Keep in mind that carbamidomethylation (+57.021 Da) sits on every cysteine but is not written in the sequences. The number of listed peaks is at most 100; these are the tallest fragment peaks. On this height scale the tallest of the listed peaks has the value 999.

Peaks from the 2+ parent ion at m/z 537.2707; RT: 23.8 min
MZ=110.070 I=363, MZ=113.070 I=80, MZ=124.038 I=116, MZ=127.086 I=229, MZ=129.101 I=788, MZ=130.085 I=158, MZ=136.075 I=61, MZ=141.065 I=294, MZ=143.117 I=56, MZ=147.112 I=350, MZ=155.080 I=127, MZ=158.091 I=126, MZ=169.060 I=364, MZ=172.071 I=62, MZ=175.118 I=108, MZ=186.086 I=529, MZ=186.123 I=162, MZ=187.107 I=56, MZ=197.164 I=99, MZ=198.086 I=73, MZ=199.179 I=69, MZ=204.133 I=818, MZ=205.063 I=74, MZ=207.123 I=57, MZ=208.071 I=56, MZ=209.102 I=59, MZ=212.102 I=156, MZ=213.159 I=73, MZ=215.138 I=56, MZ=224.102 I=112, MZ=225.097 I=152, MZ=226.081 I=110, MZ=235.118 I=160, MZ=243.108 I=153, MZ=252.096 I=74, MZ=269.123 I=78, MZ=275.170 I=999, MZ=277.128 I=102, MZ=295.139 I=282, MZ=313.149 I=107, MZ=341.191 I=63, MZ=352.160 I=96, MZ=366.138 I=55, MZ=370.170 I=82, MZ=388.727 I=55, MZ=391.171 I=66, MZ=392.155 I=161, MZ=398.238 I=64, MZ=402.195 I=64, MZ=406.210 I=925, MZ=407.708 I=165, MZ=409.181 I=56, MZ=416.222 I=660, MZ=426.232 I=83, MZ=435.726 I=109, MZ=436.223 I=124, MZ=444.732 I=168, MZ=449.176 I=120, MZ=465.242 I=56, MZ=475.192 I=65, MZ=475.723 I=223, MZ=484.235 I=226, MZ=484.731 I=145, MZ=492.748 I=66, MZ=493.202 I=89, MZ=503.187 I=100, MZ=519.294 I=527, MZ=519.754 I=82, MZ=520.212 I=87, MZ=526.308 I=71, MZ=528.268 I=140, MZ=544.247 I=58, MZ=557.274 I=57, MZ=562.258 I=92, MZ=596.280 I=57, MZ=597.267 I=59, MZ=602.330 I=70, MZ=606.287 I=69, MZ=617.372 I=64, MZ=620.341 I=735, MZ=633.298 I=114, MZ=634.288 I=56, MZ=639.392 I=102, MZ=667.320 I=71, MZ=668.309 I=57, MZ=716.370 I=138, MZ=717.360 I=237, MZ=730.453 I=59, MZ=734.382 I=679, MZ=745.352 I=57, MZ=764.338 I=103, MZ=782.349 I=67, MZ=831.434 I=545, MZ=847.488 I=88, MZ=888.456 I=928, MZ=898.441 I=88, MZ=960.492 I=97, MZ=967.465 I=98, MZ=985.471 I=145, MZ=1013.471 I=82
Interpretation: ANGPNTLMAGK
Reliability: firm, 99%
Molecular formula: C44H76N14O15S; Precursor error: -6.2 ppm; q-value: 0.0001; Measured neutral mass: 1072.527 Da; Order not fixed by the main ion series: A1-N2
Interpreted peaks: 127.086 is int GP-CO, 129.101 is y1-H2O, 130.085 is y1-NH3, 147.112 is y1, 155.080 is int GP, 158.091 is a2, 169.060 is b2-NH3, 172.071 is int NG, 186.086 is b2, 186.123 is y2-H2O, 187.107 is y2-NH3, 204.133 is y2, 212.102 is int PN, 215.138 is int TL, 225.097 is b3-H2O, 226.081 is b3-NH3, 243.108 is b3, 269.123 is int NGP, 275.170 is y3, 295.139 is int PNT-H2O, 313.149 is int PNT, 370.170 is int GPNT, 406.210 is y4, 407.708 is y8-NH3++, 416.222 is y8++, 426.232 is int PNTL, 435.726 is y9-H2O++, 436.223 is y9-NH3++, 444.732 is y9++, 492.748 is y10-H2O++, 519.294 is y5, 528.268 is parent-H2O++, 557.274 is int PNTLM, 602.330 is y6-H2O, 620.341 is y6, 716.370 is y7-H2O, 717.360 is y7-NH3, 734.382 is y7, 782.349 is b8-NH3, 831.434 is y8, 888.456 is y9, 985.471 is y10-NH3

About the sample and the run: The sample analysed here came from Flavobacterium johnsoniae UW101. Conditions of this sample: strain: UW101; material: soluble fraction; extract: SDS-PAGE gel bands, trypsin digest. Digestion enzyme: trypsin. The instrument was Orbitrap Fusion Lumos.